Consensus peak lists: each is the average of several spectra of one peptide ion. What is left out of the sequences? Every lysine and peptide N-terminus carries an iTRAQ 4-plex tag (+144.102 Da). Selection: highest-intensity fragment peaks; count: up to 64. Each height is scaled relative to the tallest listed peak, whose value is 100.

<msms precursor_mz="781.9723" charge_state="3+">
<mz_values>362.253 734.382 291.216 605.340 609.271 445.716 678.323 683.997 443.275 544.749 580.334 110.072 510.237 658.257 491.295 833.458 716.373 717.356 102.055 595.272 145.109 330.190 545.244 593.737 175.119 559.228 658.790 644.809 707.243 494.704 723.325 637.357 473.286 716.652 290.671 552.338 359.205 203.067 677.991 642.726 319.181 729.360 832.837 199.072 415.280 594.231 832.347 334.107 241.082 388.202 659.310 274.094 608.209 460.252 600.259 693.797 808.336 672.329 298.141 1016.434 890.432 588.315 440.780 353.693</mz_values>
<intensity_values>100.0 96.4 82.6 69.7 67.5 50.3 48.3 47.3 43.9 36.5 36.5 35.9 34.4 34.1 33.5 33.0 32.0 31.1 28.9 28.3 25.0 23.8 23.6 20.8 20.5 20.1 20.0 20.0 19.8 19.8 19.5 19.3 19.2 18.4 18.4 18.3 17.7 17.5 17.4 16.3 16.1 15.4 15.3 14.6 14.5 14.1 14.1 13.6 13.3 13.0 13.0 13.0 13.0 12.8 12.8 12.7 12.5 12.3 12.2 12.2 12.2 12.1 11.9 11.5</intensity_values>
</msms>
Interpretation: GQLHGS(ph)S(ph)DES(ph)EVENEAK
Assignment confidence: 99%
PTMs: phosphorylation on S6, phosphorylation on S7 and phosphorylation on S10; Chemical formula: C80[13C]6H141N24[15N]2O44P3; Source protein: U3 small nucleolar RNA-associated protein 18 homolog (Utp18, Q5SSI6); Protein's organism: Mus musculus; Stretches of unproven order: G1-Q2, S6-E9, S10-E11
Ions assigned:
m/z 102.06: E immonium
m/z 110.07: H immonium
m/z 145.11: intact tag
m/z 290.67: b4 2+
m/z 291.22: y1
m/z 319.18: b5 2+
m/z 330.19: b2
m/z 353.69: b6-H3PO4 2+
m/z 362.25: y2
m/z 415.28: a3
m/z 443.28: b3
m/z 473.29: y3-H2O
m/z 491.30: y3
m/z 494.70: b8-H3PO4 2+
m/z 552.34: a4
m/z 559.23: b9-H3PO4 2+
m/z 580.33: b4
m/z 588.32: y4-NH3
m/z 605.34: y4
m/z 608.21: b9 2+
m/z 637.36: b5
m/z 642.73: b10-H3PO4 2+
m/z 707.24: b11-H3PO4 2+
m/z 716.37: y5-H2O
m/z 717.36: y5-NH3
m/z 734.38: y5
m/z 833.46: y6

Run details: Sample organism: Mus musculus. The method of fragmentation was HCD.